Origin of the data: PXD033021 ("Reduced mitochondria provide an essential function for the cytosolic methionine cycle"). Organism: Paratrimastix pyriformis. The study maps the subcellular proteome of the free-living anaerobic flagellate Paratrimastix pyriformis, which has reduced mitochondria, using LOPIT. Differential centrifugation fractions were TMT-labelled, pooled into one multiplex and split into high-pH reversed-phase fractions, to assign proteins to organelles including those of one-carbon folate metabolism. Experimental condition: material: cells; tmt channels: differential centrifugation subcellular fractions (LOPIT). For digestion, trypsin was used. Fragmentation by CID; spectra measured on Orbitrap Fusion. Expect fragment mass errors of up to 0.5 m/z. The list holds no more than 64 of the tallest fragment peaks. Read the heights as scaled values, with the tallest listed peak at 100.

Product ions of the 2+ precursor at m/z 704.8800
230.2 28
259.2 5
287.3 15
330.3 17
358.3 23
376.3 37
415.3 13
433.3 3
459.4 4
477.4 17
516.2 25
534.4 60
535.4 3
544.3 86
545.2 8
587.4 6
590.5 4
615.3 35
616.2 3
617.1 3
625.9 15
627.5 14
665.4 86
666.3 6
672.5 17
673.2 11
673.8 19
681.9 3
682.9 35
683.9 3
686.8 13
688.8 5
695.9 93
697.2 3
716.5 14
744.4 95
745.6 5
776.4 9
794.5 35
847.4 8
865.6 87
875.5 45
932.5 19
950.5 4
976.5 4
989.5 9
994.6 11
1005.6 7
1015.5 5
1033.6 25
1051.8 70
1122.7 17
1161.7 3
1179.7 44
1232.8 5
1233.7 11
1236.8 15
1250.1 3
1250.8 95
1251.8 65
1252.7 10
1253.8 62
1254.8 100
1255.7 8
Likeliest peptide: [TMT6plex]-GAGEAEMGTK[TMT6plex], very strong
Elemental formula: C53[13C]8H103N13[15N]2O20S
Monoisotopic mass: 1407.7434 Da
Bonds covered: 9 of 9
Species: Paratrimastix pyriformis
Precursor neutral mass: 1407.745 Da
Peak labels: 376.3 = y1, 477.4 = y2, 534.4 = y3, 665.4 = y4, 794.5 = y5, 865.6 = y6, 433.3 = y6++, 994.6 = y7, 1051.8 = y8, 1122.7 = y9, 287.3 = b1, 358.3 = b2, 415.3 = b3, 544.3 = b4, 615.3 = b5, 744.4 = b6, 875.5 = b7, 932.5 = b8, 459.4 = y2-H2O, 776.4 = y5-H2O, 976.5 = y7-H2O, 1015.5 = b9-H2O, 259.2 = a1, 330.3 = a2, 516.2 = a4, 587.4 = a5, 1005.6 = a9, 1033.6 = b9 or y8-H2O, 695.9 = precursor-H2O++, 535.4 = y3 13C, 545.2 = b4 13C, 616.2 = b5 13C, 666.3 = y4 13C, 745.6 = b6 13C